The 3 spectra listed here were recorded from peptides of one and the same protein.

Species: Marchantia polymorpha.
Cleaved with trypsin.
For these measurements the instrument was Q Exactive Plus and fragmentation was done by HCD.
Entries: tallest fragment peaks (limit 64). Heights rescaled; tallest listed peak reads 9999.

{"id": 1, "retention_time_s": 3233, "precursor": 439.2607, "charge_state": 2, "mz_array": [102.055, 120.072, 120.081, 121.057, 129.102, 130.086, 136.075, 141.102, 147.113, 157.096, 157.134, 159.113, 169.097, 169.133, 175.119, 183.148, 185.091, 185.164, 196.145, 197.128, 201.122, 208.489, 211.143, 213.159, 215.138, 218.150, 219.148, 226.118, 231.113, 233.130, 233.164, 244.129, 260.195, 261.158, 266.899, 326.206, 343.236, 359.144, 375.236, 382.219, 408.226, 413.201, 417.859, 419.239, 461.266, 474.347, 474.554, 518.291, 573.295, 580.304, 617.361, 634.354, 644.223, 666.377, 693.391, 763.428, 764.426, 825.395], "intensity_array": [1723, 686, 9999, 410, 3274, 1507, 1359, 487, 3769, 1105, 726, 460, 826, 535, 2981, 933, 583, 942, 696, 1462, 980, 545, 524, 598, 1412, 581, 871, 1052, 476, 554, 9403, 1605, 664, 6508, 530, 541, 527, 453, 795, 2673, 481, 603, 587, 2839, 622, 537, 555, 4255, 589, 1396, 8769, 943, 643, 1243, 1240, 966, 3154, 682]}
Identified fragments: 120.081 [F immonium] | 233.164 [a2] | 617.361 [b6] | 261.158 [b2] | 518.291 [y5] | 147.113 [y1] | 129.102 [y1-H2O] | 764.426 [y7] | 244.129 [y2-NH3] | 130.086 [y1-NH3] | 157.096 [int(VG)] | 201.122 [int(SL)] | 461.266 [y4]
Best match: LFVGSLNK, near certain

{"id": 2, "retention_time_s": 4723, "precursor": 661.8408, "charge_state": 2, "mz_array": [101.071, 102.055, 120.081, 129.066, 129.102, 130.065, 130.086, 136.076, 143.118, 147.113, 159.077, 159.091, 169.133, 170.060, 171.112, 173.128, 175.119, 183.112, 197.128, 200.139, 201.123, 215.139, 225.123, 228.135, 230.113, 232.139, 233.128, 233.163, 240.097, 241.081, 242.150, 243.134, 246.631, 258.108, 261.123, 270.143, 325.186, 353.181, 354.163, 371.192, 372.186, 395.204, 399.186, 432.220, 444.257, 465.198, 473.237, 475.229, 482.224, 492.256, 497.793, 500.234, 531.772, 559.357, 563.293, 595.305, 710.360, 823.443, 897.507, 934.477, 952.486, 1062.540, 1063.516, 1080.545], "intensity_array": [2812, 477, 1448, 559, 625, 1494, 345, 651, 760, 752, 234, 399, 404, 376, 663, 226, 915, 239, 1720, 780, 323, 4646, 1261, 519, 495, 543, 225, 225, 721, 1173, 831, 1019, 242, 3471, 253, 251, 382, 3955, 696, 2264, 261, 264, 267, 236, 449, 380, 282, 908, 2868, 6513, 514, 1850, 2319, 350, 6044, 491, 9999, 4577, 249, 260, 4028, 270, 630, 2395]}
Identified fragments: 710.360 [y6] | 492.256 [y4] | 563.293 [y5] | 215.139 [a2] | 823.443 [y7] | 952.486 [y8] | 353.181 [b3-H2O] | 258.108 [int(QE)] | 482.224 [b4-H2O] | 101.071 [Q immonium] | 1080.545 [y9] | 531.772 [y9-H2O 2+] | 371.192 [b3] | 500.234 [b4] | 120.081 [F immonium] | 225.123 [b2-H2O] | 243.134 [b2] | 175.119 [y1] | 475.229 [y4-NH3] | 242.150 [int(IQ)] | 240.097 [int(QE-H2O)] | 354.163 [b3-NH3] | 136.076 [Y immonium] | 1063.516 [y9-NH3] | 232.139 [y2] | 230.113 [int(QE-CO)] | 595.305 [b5-H2O] | 102.055 [a1] | 1062.540 [y9-H2O] | 395.204 [y3] | 934.477 [y8-H2O] | 261.123 [int(PY)] | 233.128 [int(PY-CO)]
Best match: EIQELFAPYGR, near certain

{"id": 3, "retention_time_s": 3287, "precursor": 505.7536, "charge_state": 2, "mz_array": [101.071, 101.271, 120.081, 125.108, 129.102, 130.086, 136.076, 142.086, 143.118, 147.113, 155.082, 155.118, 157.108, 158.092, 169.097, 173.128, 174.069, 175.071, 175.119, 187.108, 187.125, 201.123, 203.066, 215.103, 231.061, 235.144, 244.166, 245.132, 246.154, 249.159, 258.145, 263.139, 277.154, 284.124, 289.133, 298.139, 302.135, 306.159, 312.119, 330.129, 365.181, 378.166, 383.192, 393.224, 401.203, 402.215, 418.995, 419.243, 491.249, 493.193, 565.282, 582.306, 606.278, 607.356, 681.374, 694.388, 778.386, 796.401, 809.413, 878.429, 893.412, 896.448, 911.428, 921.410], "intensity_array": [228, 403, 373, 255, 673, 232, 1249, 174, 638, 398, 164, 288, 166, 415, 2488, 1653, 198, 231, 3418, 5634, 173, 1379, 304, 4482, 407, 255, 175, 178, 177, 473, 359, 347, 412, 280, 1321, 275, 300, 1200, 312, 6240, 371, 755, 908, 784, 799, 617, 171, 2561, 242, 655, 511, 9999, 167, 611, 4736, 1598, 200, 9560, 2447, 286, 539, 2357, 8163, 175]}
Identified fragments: 582.306 [y4] | 796.401 [y6] | 911.428 [y7] | 330.129 [b3] | 187.108 [a2] | 681.374 [y5] | 215.103 [b2] | 175.119 [y1] | 419.243 [y3] | 289.133 [y2-NH3] | 136.076 [Y immonium] | 306.159 [y2] | 378.166 [int(DVY)] | 493.193 [int(DDVY)] | 402.215 [y3-NH3] | 893.412 [y7-H2O] | 565.282 [y4-NH3] | 249.159 [int(YI-CO)] | 158.092 [y1-NH3] | 277.154 [int(YI)] | 231.061 [int(DD)] | 263.139 [int(VY)] | 312.119 [b3-H2O] | 203.066 [int(DD-CO)] | 302.135 [a3] | 235.144 [int(VY-CO)] | 491.249 [int(DVYI)] | 778.386 [y6-H2O] | 245.132 [int(IM)] | 157.108 [y1-H2O]
Best match: VDDVYIMR, near certain

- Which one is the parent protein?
  Uncharacterized protein (Mp_7g15600, A0AAF6C011).

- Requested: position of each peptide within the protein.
  LFVGSLNK (201-208), EIQELFAPYGR (214-224), VDDVYIMR (225-232).

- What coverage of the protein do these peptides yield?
  Coverage 4% (27/748 residues).